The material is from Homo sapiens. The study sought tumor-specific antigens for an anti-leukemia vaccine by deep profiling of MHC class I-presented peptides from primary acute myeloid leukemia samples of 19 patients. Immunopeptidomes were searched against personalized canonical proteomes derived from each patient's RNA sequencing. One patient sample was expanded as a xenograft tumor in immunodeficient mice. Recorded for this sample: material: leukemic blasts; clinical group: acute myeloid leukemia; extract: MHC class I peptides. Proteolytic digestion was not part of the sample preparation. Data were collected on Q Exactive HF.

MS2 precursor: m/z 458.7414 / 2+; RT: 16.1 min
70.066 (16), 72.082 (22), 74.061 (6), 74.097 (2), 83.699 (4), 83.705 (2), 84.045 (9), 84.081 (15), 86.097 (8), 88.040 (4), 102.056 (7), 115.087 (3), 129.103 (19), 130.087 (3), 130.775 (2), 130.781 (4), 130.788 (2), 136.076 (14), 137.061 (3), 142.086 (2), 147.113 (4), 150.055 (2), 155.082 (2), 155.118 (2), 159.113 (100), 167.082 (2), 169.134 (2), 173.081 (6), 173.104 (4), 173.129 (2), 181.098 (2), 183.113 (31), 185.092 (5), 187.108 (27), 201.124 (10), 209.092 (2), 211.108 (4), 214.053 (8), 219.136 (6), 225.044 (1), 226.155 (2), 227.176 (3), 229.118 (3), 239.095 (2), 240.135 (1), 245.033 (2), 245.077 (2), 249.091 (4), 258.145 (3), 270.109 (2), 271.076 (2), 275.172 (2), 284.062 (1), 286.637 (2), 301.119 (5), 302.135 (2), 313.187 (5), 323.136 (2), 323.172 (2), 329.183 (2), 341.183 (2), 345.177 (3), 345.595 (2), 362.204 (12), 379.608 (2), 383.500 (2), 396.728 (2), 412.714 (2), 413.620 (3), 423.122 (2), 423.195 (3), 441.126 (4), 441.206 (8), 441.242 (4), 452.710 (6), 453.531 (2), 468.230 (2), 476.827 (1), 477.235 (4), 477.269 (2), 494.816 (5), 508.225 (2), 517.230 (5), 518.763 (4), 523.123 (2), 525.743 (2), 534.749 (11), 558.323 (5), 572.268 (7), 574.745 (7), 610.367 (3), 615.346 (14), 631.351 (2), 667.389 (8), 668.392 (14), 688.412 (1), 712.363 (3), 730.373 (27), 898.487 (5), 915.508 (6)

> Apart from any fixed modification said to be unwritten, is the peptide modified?
No, none to report.

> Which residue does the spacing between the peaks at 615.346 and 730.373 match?
The peaks are 115.027 apart, matching aspartate (D) with residue mass 115.027.

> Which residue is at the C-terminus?
K, lysine.

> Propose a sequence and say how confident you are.
SVDGPVSQK
Confidence: 0.99
Close rivals: -

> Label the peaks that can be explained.
* 70.066 = immonium P
* 72.082 = immonium V
* 84.045 = immonium Q-NH3
* 84.081 = immonium K-NH3
* 88.040 = immonium D
* 129.103 = y1-H2O
* 130.087 = y1-NH3
* 147.113 = y1
* 159.113 = a2
* 187.108 = b2
* 258.145 = y2-NH3
* 270.109 = DGP internal
* 275.172 = y2
* 302.135 = b3
* 341.183 = GPVS internal
* 345.177 = y3-NH3
* 362.204 = y3
* 558.323 = y5
* 615.346 = y6
* 712.363 = y7-H2O
* 730.373 = y7